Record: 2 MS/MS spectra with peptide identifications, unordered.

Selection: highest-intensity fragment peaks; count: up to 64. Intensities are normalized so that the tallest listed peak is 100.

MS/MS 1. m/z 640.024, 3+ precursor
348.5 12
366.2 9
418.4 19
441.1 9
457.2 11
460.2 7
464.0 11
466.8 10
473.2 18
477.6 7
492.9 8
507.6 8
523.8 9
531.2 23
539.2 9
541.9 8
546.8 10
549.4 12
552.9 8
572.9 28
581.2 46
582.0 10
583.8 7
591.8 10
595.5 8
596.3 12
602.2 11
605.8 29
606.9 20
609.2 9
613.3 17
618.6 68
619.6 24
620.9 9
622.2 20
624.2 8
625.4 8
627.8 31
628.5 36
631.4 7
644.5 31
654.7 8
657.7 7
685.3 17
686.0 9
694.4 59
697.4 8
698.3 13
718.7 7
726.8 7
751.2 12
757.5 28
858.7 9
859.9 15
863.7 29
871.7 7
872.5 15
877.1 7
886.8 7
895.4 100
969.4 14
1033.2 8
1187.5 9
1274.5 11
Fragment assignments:
ion	m/z
b6²⁺	366.2
y3	418.4
b4	460.2
b9²⁺	523.8
y4	531.2
b14³⁺	539.2
b10²⁺	581.2
y5	644.5
b12²⁺	694.4
b13²⁺	751.2
y6	757.5
b15-H2O²⁺	863.7
y7 or b15²⁺	872.5
y15-H2O²⁺	886.8
y15²⁺	895.4
y10	1187.5
b11	1274.5
Best candidate: KAM(ox)LRDLTTDLLINER - high, 99%
Modifications: oxidation on M3; Formula: C81H144N24O27S; Calculated monoisotopic mass: 1917.0353 Da; Bond coverage: 9 of 15

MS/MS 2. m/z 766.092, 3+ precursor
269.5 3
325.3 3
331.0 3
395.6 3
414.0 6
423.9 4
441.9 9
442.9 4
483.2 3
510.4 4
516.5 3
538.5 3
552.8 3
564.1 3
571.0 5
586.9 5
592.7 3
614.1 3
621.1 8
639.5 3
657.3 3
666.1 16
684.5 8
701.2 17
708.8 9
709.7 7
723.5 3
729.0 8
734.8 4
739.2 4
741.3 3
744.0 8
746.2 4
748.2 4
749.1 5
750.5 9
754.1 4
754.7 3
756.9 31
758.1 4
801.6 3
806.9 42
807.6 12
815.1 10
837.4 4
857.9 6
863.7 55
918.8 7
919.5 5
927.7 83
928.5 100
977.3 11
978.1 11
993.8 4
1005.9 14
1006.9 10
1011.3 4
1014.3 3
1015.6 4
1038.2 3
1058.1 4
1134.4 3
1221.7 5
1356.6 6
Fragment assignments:
ion	m/z
b9²⁺ or b5	441.9
b7	684.5
y19³⁺	708.8
y14²⁺	806.9
y15²⁺	863.7
y16²⁺	928.5
y17²⁺	977.3
y18²⁺	1005.9
Best candidate: GDLGVEIPTEEVPIAQKM(ox)LIK - fairly high, 90%
Modifications: oxidation on M18; Formula: C102H174N24O33S; Calculated monoisotopic mass: 2295.2396 Da; Bond coverage: 6 of 20

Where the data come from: Sampled organism(s): Trichococcus patagoniensis. Proteolysis was carried out with trypsin. Setup: LTQ Orbitrap, CID. Low-resolution MS/MS; allow 0.5 m/z on fragment masses.